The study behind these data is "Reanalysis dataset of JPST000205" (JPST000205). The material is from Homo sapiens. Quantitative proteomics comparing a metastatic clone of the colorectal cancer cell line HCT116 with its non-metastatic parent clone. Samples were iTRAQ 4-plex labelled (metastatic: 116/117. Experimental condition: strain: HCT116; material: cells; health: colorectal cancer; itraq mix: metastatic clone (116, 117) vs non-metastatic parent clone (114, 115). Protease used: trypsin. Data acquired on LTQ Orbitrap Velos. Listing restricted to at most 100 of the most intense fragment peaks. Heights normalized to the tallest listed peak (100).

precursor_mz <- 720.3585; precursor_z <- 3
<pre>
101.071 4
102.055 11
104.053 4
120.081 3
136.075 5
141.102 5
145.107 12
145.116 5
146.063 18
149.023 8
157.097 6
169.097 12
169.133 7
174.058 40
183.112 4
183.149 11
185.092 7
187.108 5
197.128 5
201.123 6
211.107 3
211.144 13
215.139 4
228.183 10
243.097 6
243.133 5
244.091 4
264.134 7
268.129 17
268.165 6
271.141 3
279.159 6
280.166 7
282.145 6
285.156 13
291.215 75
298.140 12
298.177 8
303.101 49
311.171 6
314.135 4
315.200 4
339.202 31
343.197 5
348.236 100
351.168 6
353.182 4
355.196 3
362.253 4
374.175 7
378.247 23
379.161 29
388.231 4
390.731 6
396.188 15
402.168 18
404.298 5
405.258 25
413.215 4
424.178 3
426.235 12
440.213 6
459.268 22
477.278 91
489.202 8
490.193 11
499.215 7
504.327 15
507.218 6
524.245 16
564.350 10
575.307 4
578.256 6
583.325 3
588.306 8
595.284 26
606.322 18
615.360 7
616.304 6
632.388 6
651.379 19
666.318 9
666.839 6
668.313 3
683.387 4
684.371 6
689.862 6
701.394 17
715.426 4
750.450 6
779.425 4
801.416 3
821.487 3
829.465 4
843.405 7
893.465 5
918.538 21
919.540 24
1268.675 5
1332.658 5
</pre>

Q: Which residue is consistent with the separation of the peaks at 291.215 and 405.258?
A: The match is asparagine (N): gap 114.043, residue mass 114.043.

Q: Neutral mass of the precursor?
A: First m/z − 1.00728, then × 3: 2158.054 Da.

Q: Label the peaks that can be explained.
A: y1 291.215, b2 303.101, b1 174.058, internal PLQ 339.202, y2 405.258, b3 402.168, a1 146.063, y3 504.327, internal SPLQ 426.235, imm(E) 102.055, b4 489.202, internal SPL 298.177, y4-NH3 615.360, internal SPL-H2O 280.166, a3 374.175, internal PVN 311.171, internal PVNE 440.213, y4 632.388, y10²⁺ 666.839, y10-CH4SO 1268.675, y6 893.465, y5 779.425, y5-CH4SO 715.426, imm(M) 104.053, y6-CH4SO 829.465, y2-NH3 388.231, imm(Q) 101.071

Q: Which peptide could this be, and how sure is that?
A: (ac)-MEVSPLQPVNENM(ox)QVNK(itraq4) (99%)